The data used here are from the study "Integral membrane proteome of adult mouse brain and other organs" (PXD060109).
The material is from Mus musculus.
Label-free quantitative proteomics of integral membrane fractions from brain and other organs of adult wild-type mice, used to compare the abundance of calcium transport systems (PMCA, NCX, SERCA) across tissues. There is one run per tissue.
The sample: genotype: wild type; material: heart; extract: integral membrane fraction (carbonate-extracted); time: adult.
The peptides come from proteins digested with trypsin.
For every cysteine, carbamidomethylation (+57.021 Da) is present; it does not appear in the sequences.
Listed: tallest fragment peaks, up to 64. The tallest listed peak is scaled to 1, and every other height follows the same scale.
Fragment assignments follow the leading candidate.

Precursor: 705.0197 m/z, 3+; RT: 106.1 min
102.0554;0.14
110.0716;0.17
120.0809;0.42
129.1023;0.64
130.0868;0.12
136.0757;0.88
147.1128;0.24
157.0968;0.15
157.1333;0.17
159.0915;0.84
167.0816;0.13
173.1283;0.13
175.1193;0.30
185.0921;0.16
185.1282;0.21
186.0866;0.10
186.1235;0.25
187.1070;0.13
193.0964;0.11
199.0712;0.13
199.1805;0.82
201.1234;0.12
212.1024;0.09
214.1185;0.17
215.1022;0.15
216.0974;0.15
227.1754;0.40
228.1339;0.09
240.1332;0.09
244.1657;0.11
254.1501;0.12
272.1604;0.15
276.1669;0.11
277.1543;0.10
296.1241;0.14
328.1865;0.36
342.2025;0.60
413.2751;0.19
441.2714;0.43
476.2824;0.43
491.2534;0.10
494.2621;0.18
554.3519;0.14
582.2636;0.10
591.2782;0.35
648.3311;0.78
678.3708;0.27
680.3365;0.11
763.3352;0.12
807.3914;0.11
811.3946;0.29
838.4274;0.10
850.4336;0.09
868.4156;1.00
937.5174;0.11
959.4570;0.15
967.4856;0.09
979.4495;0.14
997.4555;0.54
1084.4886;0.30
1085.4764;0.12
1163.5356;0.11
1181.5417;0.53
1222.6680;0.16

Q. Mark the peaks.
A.
y1	175.1193
y2	276.1669
y4	476.2824
y6	648.3311
y7	811.3946
y8	868.4156
y9	997.4555
y10	1084.4886
y11	1181.5417
y11++	591.2782
b2	227.1754
b3	342.2025
b4	441.2714
b5	554.3519
y3-H2O++	186.1235
y9-H2O	979.4495
y11-H2O	1163.5356
a2	199.1805
a4	413.2751
int(PS-CO)	157.0968
int(PS-H2O)	167.0816
int(SL-CO)	173.1283
int(PS)	185.0921
int(DV-CO)	187.1070
int(SL)	201.1234
int(NP)	212.1024
int(DV)	215.1022
int(TN)	216.0974
int(IY)	277.1543
int(IDV)	328.1865
int(DVIY)	491.2534
immonium E	102.0554
immonium Y	136.0757

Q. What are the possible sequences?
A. IIDVIYTNPSEGYGDSLTR
Est. probability: 0.99